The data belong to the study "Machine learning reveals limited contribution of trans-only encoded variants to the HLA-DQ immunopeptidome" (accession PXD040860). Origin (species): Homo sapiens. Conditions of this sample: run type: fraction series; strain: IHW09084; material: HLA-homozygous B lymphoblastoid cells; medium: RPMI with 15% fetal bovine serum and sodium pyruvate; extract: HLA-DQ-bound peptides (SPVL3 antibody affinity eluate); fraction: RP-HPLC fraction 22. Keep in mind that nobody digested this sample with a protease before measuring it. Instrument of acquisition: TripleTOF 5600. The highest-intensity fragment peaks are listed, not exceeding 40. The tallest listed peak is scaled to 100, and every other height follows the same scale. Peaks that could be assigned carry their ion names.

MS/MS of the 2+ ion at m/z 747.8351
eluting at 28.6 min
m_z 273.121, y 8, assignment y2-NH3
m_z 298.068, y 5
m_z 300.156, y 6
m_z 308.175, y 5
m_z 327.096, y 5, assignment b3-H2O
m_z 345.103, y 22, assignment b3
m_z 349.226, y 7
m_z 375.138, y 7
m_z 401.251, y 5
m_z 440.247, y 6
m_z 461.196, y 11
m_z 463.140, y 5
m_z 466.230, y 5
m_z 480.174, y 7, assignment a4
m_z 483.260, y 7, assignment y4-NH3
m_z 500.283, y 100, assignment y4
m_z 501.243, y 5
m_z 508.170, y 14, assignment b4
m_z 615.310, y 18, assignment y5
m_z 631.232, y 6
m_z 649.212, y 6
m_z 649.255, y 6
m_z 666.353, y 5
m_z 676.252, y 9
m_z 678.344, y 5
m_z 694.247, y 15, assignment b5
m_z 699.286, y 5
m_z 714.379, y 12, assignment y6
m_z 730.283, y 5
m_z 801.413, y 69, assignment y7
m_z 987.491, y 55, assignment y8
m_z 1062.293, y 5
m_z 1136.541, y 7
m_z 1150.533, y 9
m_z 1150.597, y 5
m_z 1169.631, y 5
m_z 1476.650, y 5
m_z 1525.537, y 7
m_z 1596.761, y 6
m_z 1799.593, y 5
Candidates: {"DDNYWSVDPLDR": 0.99}
Modifications: none | Backbone bonds with an ion: 6 of 11 | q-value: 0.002 | Protein match: Gelsolin (GSN, Q3SX14) | Protein positions: 713-724 | Precursor neutral mass: 1493.656 Da | Order not fixed by the main ion series: D1-N3, P9-R12